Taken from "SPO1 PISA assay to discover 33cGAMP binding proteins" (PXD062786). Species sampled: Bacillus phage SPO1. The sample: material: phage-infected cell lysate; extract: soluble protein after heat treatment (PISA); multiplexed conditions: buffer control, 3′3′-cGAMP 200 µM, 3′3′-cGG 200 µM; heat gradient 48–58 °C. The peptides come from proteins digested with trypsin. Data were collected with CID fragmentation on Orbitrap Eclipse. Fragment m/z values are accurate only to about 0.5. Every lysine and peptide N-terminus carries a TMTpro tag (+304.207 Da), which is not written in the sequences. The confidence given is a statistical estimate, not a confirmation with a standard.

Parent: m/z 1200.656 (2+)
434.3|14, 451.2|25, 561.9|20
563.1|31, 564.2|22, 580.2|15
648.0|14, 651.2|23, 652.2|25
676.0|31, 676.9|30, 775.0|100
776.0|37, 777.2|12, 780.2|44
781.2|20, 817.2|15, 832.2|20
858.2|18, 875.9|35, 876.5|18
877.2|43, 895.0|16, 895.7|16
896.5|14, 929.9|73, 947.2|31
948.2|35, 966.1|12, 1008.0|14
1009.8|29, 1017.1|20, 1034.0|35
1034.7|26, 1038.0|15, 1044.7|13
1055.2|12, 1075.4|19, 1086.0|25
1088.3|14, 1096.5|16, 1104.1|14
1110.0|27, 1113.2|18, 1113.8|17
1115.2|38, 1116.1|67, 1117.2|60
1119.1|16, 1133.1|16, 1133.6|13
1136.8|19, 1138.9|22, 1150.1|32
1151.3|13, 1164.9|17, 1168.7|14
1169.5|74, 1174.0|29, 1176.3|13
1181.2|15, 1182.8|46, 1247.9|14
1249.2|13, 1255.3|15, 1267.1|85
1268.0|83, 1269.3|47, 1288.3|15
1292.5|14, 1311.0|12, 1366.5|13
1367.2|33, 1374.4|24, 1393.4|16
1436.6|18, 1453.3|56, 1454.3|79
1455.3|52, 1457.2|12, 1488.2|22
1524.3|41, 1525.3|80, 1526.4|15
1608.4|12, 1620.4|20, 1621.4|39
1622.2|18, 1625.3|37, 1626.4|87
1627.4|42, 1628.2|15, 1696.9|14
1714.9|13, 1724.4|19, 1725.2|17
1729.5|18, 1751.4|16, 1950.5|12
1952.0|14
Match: EELVTASVGTTLDEAEK
Probability correct: 0.99
Runners-up: nothing close
Chemical formula: C91[13C]14H176N20[15N]4O38
Calculated mass: 2399.2928 Da
Bonds covered: 11 of 16
Fragment annotation: 434.3: b1 or y1-NH3, 451.2: y1, 563.1: b2, 580.2: y2, 648.0: a3, 651.2: y3, 676.0: b3, 775.0: b4, 776.0: b4 13C, 780.2: y4, 781.2: y4 13C, 858.2: b5-H2O, 947.2: b6, 1133.6: b8, 1366.5: y10, 1436.6: y11-NH3, 1524.3: y12